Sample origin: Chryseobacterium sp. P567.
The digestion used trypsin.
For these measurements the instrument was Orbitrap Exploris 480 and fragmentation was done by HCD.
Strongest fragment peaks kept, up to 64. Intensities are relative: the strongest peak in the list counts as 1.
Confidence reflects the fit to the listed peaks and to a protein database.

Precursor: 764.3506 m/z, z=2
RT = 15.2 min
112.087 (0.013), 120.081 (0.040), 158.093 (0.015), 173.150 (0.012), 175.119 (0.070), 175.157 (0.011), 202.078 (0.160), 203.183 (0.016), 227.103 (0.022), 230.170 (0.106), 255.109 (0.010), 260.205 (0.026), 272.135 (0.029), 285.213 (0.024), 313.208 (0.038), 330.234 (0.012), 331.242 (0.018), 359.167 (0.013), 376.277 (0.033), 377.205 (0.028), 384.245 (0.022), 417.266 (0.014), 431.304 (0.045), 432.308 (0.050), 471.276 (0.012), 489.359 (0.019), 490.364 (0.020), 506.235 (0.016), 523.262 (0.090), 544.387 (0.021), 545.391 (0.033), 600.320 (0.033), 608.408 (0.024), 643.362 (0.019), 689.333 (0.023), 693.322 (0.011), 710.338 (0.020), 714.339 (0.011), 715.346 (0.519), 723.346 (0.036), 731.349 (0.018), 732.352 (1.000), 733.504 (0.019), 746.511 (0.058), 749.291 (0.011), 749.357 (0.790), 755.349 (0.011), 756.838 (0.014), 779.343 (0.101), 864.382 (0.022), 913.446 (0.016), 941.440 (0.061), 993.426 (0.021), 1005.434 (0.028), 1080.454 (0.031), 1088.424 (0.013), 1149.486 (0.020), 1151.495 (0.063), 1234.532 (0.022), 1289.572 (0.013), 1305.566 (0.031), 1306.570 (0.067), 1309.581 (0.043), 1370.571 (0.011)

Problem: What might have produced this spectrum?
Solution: [TMT6plex]-M[Oxidation]ASEDPEFSNR - near certain, 99%

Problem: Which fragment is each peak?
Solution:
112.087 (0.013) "immonium R-17", 120.081 (0.040) "immonium F", 158.093 (0.015) "y1-17", 173.150 (0.012) "?", 175.119 (0.070) "y1", 175.157 (0.011) "?", 202.078 (0.160) "?", 203.183 (0.016) "?", 227.103 (0.022) "?", 230.170 (0.106) "whole tag", 255.109 (0.010) "?", 260.205 (0.026) "?", 272.135 (0.029) "y2-17", 285.213 (0.024) "?", 313.208 (0.038) "?", 330.234 (0.012) "?", 331.242 (0.018) "?", 359.167 (0.013) "y3-17", 376.277 (0.033) "?", 377.205 (0.028) "b1", 384.245 (0.022) "b2-64", 417.266 (0.014) "?", 431.304 (0.045) "?", 432.308 (0.050) "?", 471.276 (0.012) "b3-64", 489.359 (0.019) "?", 490.364 (0.020) "?", 506.235 (0.016) "y4-17", 523.262 (0.090) "y4", 544.387 (0.021) "?", 545.391 (0.033) "?", 600.320 (0.033) "b4-64", 608.408 (0.024) "?", 643.362 (0.019) "?", 689.333 (0.023) "?", 693.322 (0.011) "?", 710.338 (0.020) "?", 714.339 (0.011) "?", 715.346 (0.519) "b5-64", 723.346 (0.036) "?", 731.349 (0.018) "y6-18", 732.352 (1.000) "precursor-64^2", 733.504 (0.019) "?", 746.511 (0.058) "?", 749.291 (0.011) "?", 749.357 (0.790) "y6", 755.349 (0.011) "precursor-18^2", 756.838 (0.014) "?", 779.343 (0.101) "b5", 864.382 (0.022) "y7", 913.446 (0.016) "?", 941.440 (0.061) "b7-64", 993.426 (0.021) "y8", 1005.434 (0.028) "b7", 1080.454 (0.031) "y9", 1088.424 (0.013) "?", 1149.486 (0.020) "?", 1151.495 (0.063) "y10", 1234.532 (0.022) "?", 1289.572 (0.013) "?", 1305.566 (0.031) "?", 1306.570 (0.067) "?", 1309.581 (0.043) "?", 1370.571 (0.011) "?"

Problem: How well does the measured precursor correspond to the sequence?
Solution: m/z calculated: 764.3510. Resulting error: -0.5 ppm.

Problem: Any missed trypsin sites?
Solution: Missed cleavages: none.